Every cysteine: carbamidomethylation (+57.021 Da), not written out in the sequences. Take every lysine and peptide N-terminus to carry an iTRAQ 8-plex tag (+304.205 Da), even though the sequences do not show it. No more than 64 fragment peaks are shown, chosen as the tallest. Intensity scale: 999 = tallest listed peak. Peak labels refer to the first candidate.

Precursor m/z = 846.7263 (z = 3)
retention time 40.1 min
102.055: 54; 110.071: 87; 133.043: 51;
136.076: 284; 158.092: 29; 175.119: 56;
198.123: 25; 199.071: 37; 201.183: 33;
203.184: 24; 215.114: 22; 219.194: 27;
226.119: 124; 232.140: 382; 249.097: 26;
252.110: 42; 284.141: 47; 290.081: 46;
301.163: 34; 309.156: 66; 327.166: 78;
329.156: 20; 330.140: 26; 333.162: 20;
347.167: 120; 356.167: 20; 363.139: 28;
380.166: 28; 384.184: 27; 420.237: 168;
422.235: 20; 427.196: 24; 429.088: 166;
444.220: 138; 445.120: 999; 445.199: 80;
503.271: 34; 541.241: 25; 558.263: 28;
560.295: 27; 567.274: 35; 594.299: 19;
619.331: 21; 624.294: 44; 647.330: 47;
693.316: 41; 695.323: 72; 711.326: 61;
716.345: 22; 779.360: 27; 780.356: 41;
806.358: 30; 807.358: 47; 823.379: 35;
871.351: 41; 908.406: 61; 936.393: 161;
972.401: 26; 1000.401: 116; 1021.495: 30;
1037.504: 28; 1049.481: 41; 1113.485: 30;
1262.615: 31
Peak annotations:
232.14: y2
136.08: imm(Y)
420.24: b1
936.39: b6-64
444.22: y4
226.12: internal PQ
347.17: y3
1000.40: b6
110.07: imm(H)
327.17: internal PQT
695.32: y6
309.16: internal PQT-18
711.33: b4
175.12: y1
102.06: imm(E)
133.04: imm(C(cam))
647.33: b4-64
807.36: b5-64
290.08: internal CE
624.29: b3
252.11: internal HN
693.32: b4-18
871.35: b5
1049.48: b7-64
567.27: b2
823.38: y7
503.27: b2-64
1262.62: y11
1113.49: b7
806.36: y7-17
158.09: y1-17
1037.50: y9
558.26: y5
380.17: internal QHN
560.30: b3-64
330.14: y3-17
972.40: a6
541.24: y5-17
198.12: internal PQ-28
427.20: y4-17
215.11: y2-17
329.16: y3-18
Suggested sequence: DM[Oxidation]GSCEIYPQTIQHNPN[Deamidated]GR, very high, 99%
Error: -0.4 ppm
Share of listed intensity explained: 61%
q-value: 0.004
Protein: Coatomer subunit beta' (Copb2, O35142)
Neutral mass: 2537.157 Da
Order not shown by the fragments: P9-Q10, T11-I12

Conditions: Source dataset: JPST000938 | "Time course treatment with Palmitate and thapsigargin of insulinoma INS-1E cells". The sample comes from Rattus rattus. Experimental condition: material: INS-1E insulinoma cells; strain: INS-1E. The digest was prepared with trypsin. MS/MS on LTQ Orbitrap Velos, fragmentation by HCD.